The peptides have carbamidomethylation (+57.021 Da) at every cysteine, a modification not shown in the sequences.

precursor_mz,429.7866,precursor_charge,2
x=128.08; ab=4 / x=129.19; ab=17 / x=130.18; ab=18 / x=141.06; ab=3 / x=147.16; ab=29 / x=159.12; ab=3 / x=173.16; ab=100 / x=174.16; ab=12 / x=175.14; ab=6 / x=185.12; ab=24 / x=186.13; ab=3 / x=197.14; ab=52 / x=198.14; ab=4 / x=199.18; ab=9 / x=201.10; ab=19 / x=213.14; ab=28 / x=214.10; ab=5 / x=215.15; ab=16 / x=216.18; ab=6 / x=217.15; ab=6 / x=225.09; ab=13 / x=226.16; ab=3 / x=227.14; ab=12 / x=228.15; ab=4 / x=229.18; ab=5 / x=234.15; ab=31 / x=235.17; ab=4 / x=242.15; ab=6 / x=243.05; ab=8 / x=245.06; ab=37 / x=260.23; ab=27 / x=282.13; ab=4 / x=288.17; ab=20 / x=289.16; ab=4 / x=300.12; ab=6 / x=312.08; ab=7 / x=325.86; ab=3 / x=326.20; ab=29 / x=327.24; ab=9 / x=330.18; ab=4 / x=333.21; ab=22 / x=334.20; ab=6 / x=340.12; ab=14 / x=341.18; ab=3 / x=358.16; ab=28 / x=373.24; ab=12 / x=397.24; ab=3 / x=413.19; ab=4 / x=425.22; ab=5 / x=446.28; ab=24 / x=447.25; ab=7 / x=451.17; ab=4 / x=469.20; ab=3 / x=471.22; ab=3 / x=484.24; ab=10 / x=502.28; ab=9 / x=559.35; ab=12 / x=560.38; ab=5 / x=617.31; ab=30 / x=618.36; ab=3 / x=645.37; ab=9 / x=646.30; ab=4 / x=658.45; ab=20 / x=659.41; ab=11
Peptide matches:
1) SIVILVSK: 99%
Modified residues: none
Calculated monoisotopic mass: 857.5586 Da
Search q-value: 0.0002
Organism: Trichodesmium erythraeum
Measured neutral mass: 857.559 Da
Matched peaks: 147.16 y1, 234.15 y2, 333.21 y3, 446.28 y4, 559.35 y5, 658.45 y6, 201.10 b2, 300.12 b3, 413.19 b4, 129.19 y1-18, 217.15 y2-17, 282.13 b3-18, 173.16 a2, 447.25 y4+i, 560.38 y5+i, 659.41 y6+i

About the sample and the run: Taxon: Trichodesmium erythraeum IMS101. Sample conditions: strain: IMS101. The protease here was trypsin. The mass spectrometer used for acquisition was Orbitrap Fusion. The fragment scans are low resolution (about ±0.5 m/z).